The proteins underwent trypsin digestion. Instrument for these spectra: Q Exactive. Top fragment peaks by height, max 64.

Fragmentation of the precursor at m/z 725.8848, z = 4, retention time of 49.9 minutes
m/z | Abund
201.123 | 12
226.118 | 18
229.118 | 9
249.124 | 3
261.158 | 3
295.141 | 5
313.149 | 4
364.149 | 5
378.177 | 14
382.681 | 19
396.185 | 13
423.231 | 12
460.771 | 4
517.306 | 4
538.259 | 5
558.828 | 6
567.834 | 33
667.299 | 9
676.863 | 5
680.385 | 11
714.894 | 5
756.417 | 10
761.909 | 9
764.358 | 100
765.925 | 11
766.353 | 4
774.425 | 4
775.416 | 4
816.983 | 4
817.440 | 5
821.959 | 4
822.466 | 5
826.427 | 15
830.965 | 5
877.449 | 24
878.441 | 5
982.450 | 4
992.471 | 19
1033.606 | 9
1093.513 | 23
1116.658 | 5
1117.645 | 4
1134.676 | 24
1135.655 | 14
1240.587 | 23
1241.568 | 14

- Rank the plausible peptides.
  KALLAHASQITPQSTLFTDLPEDTFR (very high, 99%)

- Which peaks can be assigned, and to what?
  int(DL-CO) at 201.123, int(PQ) at 226.118, int(DL) at 229.118, int(FT) at 249.124, int(LF) at 261.158, int(PQS-H2O) at 295.141, int(PQS) at 313.149, int(FTD) at 364.149, y6 2+ at 382.681, y3 at 423.231, b9 2+ at 460.771, b10 2+ at 517.306, y4 at 538.259, b11-H2O 2+ at 558.828, b11 2+ at 567.834, y5 at 667.299, b13 2+ at 680.385, b14-H2O 2+ at 714.894, y6 at 764.358, b15-NH3 2+ at 765.925, b15 2+ at 774.425, b16-H2O 2+ at 821.959, b16-NH3 2+ at 822.466, b16 2+ at 830.965, y7 at 877.449, y8 at 992.471, b10 at 1033.606, y9 at 1093.513, b11-H2O at 1116.658, b11-NH3 at 1117.645, b11 at 1134.676, y10 at 1240.587

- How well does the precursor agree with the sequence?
  Compared with the calculated m/z (725.8843), the error amounts to +0.7 ppm.